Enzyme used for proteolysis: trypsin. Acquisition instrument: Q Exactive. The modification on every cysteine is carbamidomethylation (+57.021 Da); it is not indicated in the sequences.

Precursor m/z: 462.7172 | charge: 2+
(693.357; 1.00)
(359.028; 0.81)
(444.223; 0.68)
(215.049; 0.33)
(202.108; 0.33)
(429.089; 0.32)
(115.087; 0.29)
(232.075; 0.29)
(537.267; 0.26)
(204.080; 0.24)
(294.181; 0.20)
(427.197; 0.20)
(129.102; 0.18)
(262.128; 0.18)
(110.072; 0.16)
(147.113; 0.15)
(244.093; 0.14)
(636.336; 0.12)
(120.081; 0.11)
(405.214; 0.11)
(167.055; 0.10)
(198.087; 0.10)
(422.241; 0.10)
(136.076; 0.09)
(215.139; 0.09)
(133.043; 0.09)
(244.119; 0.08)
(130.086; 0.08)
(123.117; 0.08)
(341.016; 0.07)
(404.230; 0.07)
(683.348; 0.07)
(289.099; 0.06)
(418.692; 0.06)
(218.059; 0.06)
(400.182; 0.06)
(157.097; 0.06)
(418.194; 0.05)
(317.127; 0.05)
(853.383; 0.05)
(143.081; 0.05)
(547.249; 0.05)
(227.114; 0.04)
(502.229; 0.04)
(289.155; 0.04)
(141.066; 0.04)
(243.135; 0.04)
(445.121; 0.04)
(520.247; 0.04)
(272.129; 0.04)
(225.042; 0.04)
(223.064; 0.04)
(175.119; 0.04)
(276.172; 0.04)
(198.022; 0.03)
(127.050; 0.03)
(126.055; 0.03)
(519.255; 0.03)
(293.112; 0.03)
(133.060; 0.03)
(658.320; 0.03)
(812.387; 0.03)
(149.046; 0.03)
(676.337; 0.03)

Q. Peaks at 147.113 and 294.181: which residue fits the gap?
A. A gap of 147.068 fits phenylalanine (F), residue mass 147.068.

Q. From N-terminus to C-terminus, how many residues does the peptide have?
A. A total of 8 residues.

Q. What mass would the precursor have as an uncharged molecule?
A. Applying (m/z − 1.00728) × 2 yields 923.420 Da.

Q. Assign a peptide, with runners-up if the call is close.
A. ACGVDQFK
Confidence: near certain, 99%
Next best: -

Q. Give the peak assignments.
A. 147.113 is y1; 294.181 is y2; 422.241 is y3; 537.267 is y4; 636.336 is y5; 693.357 is y6; 853.383 is y7; 427.197 is y7 2+; 232.075 is b2; 289.099 is b3; 129.102 is y1-H2O; 130.086 is y1-NH3; 276.172 is y2-H2O; 404.230 is y3-H2O; 405.214 is y3-NH3; 519.255 is y4-H2O; 676.337 is y6-NH3; 418.194 is y7-H2O 2+; 204.080 is a2; 317.127 is int(CGV); 400.182 is int(GVDQ); 120.081 is imm F; 133.043 is imm C(cam)

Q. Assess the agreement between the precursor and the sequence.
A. By calculation the m/z is 462.7158, which means an error of +3.0 ppm.

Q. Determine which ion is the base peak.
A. The peak at m/z 693.357 is the ion y6, which here means the last 6 residues (GVDQFK), charge 1+.

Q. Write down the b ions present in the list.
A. b2 and b3.

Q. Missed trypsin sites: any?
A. Count: 0.